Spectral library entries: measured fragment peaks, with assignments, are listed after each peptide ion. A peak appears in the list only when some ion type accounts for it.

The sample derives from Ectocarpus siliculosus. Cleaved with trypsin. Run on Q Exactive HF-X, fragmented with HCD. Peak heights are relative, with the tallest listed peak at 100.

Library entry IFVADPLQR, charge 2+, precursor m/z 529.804
86.097	51	imm(L/I)
120.081	100	imm(F)
175.119	7	y1
233.165	22	a2
261.161	18	b2
513.315	29	y4
699.385	10	y6
798.451	16	y7
945.510	4	y8
Probability: 0.98

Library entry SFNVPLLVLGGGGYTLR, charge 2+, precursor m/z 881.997
136.076	37	imm(Y)
175.119	30	y1
207.113	23	a2
228.135	8	int. LGG
235.108	30	b2
324.229	15	int. PLL
349.151	52	b3
420.225	12	a4
448.220	14	b4
658.392	38	y13(2+)
780.402	40	y8
893.481	37	y9
992.554	25	y10
1315.776	100	y13
Probability: 0.99

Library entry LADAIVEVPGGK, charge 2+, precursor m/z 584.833
84.045	7	imm(E-18)
84.081	17	imm(K-17)
86.097	100	imm(L/I)
102.055	8	imm(E)
129.103	25	y1-18
130.087	8	y1-17
147.113	14	y1
157.134	44	a2
169.134	7	int. VP-28
185.129	39	b2
197.129	5	int. VP
201.123	6	int. VE-28
212.103	5	int. PGG
229.118	6	int. VE
258.109	8	int. ADA
300.156	36	b3
343.198	9	y7(2+)
358.209	79	y4
371.193	23	b4
457.278	10	y5
685.389	26	y7
798.476	7	y8
984.534	8	y10
Probability: 0.99